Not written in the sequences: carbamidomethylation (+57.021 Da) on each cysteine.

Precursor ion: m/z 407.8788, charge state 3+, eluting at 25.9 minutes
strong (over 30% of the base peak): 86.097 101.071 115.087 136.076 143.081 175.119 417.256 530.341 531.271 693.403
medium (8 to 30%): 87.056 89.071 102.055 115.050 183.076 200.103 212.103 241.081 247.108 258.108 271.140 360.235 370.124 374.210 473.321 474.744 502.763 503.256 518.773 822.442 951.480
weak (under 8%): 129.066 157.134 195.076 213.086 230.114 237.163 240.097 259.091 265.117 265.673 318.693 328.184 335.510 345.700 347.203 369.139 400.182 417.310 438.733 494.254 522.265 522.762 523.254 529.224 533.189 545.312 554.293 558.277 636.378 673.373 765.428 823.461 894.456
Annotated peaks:
m/z 115.087: a2
m/z 417.256: y2
m/z 136.076: imm(Y)
m/z 86.097: imm(L/I)
m/z 143.081: b2
m/z 531.271: y7-H2O++
m/z 530.341: y3
m/z 175.119: y1
m/z 693.403: y4
m/z 101.071: imm(Q)
m/z 102.055: imm(E)
m/z 200.103: int AQ
m/z 241.081: int EE-H2O
m/z 951.480: y6
m/z 822.442: y5
m/z 258.108: int QE
m/z 271.140: b3
m/z 240.097: int QE-H2O
m/z 265.673: y3++
m/z 347.203: y4++
m/z 259.091: int EE
m/z 529.224: b5
m/z 400.182: b4
m/z 230.114: int QE-CO
Best candidate: AAQEEYIK(gg)R
Chance of being right: 99%
Modifications: a diglycine remnant of ubiquitin on K8 | Chemical formula: C52H84N16O18 | Calculated mass: 1220.6149 Da | Share of listed intensity explained: 69% | Cleavages seen: 7 of 8 | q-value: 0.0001 | Precursor neutral mass: 1220.615 Da | Stretches of unproven order: none

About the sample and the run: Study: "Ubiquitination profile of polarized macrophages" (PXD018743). Organism(s): Mus musculus. The study profiles protein ubiquitination in mouse macrophages polarized by different stimuli. Macrophages treated with PBS (control), LPS (pro-inflammatory) or IL-4 (alternative stimulation) were subjected to ubiquitin-remnant (K-ε-GG) peptide enrichment and label-free LC-MS/MS, one run per condition. Proteolysis: trypsin. MS/MS on Q Exactive, fragmentation by HCD.